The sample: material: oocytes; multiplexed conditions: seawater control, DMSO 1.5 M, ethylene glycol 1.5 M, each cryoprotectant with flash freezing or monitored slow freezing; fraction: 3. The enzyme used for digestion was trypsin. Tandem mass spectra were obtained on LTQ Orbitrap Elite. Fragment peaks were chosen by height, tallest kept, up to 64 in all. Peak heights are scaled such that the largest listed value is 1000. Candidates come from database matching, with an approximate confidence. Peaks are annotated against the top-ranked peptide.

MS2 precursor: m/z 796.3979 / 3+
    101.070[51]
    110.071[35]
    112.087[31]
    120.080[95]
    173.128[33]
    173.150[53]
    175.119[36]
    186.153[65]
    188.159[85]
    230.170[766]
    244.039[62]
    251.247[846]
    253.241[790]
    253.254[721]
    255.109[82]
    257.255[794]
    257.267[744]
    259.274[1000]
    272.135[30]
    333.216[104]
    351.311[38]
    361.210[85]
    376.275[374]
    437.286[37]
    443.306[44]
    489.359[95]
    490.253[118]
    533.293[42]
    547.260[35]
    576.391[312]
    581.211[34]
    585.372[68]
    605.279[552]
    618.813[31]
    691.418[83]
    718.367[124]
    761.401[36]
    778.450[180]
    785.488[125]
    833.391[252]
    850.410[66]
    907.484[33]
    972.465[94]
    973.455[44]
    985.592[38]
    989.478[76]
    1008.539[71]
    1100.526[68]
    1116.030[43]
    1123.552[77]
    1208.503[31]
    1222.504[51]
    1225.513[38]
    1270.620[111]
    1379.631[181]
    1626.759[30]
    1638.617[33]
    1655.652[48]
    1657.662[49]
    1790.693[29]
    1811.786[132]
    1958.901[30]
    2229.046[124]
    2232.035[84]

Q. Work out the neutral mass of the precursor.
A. 2386.172 Da, calculated as (m/z − 1.00728) × 3.

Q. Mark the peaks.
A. 230.170 -> tag ion | 605.279 -> b3 | 376.275 -> y1 | 576.391 -> y3 | 833.391 -> b5 | 1379.631 -> b9 | 778.450 -> y5 | 1811.786 -> b13 | 718.367 -> b4 | 490.253 -> b2 | 1270.620 -> y9 | 333.216 -> a1 | 120.080 -> Imm-F | 489.359 -> y2 | 972.465 -> b6-NH3 | 361.210 -> b1 | 691.418 -> y4 | 1008.539 -> y7 | 1100.526 -> b7-NH3 | 101.070 -> Imm-Q | 547.260 -> internal-DRQF | 907.484 -> y6 | 112.087 -> Imm-R-NH3

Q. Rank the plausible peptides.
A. [TMT6plex]-MEDIDRQFDTESDSLK[TMT6plex]
Probability: 0.99

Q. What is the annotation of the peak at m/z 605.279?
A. m/z 605.279 is assigned as b3, that is, the first 3 residues (MED), charge 1+.

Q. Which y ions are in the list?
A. y1, y2, y3, y4, y5, y6, y7 and y9.

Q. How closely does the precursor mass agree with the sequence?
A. Calc. m/z 796.3982, error -0.4 ppm.